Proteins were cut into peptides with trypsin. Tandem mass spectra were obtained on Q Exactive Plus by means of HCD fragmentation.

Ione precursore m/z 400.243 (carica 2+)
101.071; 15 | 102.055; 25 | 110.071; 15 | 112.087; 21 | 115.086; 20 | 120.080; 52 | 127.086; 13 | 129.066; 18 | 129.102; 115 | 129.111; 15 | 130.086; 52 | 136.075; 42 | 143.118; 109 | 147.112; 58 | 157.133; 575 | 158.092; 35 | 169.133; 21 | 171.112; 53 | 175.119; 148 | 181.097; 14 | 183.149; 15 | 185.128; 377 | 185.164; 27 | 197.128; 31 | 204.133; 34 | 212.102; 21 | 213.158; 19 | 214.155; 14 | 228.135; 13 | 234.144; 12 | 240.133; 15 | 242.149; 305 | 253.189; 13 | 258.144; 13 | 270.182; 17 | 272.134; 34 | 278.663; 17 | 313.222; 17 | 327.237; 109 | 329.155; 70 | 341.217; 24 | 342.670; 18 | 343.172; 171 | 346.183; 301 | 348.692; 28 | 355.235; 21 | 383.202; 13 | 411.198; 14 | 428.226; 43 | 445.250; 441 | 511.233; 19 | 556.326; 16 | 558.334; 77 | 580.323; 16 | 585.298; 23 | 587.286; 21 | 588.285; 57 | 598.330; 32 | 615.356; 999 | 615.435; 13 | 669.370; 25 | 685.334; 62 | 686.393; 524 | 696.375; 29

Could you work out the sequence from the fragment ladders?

Neutral precursor mass: 798.471 Da, from m/z 400.243 at charge 2+.

y series read C-terminus first; origin at water plus a proton (19.018):
y1 175.119: +156.101 = R
y3 346.183: +171.064 = a gap (could be G + N, in either order)
y4 445.250: +99.067 = V
y5 558.334: +113.084 = L/I
y6 615.356: +57.022 = G
y7 686.393: +71.037 = A
Interval from the last y ion to the full peptide (MH+): 113.09 = L/I

b ladder from the N-terminus, baseline proton = 1.007:
b2 185.128: +184.121 = a gap (could be A + L/I, in either order)
b3 242.149: +57.021 = G
b4 355.235: +113.086 = L/I

Sequence with mass gaps: LAGLV<gap 171.064>R. Mass does not tell L from I, so L stands for either.

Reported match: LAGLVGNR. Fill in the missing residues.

Gap 171.064 -> GN (171.064)
Total: 798.471 Da calculated, 798.471 Da from the precursor.

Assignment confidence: secure, 99%
Marked peaks:
101.071 → internal-AG-CO
112.087 → immonium R-NH3
129.066 → internal-AG
143.118 → internal-GL-CO
157.133 → a2+
158.092 → y1-NH3+
171.112 → internal-GL
175.119 → y1+
185.128 → b2+
185.164 → internal-LV-CO
213.158 → internal-LV
214.155 → a3+
242.149 → b3+
270.182 → internal-GLV
272.134 → y2-NH3+
327.237 → a4+
329.155 → y3-NH3+
341.217 → internal-AGLV
346.183 → y3+
355.235 → b4+
428.226 → y4-NH3+
445.250 → y4+
558.334 → y5+
598.330 → y6-NH3+
615.356 → y6+
669.370 → y7-NH3+
686.393 → y7+